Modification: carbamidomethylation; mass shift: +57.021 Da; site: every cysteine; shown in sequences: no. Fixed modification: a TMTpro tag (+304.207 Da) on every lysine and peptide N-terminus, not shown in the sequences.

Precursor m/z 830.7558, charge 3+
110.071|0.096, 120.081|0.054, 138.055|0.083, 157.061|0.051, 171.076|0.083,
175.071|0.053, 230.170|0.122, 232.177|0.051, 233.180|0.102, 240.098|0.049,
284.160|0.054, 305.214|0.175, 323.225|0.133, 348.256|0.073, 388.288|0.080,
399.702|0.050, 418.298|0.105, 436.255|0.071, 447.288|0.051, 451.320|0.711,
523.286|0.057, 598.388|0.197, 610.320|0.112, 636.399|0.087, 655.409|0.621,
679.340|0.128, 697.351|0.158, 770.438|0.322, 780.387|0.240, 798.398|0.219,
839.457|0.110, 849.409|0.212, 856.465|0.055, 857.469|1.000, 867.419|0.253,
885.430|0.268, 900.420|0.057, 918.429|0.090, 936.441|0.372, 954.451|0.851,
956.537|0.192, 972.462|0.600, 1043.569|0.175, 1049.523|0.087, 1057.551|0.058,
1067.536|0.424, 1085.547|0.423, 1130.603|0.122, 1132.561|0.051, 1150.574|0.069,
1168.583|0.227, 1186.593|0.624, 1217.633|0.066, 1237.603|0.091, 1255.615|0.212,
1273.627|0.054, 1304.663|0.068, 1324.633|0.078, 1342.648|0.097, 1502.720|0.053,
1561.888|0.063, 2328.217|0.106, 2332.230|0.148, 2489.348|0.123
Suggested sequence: MSSSTSSLTSSSSVSDGFK (prob. 99%)
PTMs: only the fixed ones
Monoisotopic mass: 2489.2452 Da
Matched intensity: 76%
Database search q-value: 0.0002
Protein: Protein TANC1 (Tanc1, Q6F6B3)
Species: Rattus norvegicus
Observed mass: 2489.246 Da
Stretches of unproven order: none
Fragment matches:
imm. F 120.08
int. SS-H2O 157.06
int. SS 175.07
cleaved tag 305.21
b1 436.26
y1 451.32
b2 523.29
y2 598.39
b3 610.32
y3 655.41
b4-H2O 679.34
b4 697.35
y4 770.44
b5-H2O 780.39
b5 798.40
y5-H2O 839.46
y5 857.47
b6-H2O 867.42
b6 885.43
b7-H2O 954.45
y6 956.54
b7 972.46
y7 1043.57
a8 1057.55
b8-H2O 1067.54
b8 1085.55
y8 1130.60
b9-H2O 1168.58
b9 1186.59
y9 1217.63
b10-H2O 1255.62
b10 1273.63
y10 1304.66
b11-H2O 1342.65

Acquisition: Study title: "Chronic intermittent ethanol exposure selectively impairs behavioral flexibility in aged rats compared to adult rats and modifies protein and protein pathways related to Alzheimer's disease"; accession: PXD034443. Species: Rattus norvegicus. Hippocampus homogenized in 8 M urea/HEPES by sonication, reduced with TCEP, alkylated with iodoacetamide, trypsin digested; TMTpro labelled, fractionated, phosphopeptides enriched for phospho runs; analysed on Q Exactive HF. Proteolysis was carried out with trypsin. Recorded on Q Exactive HF.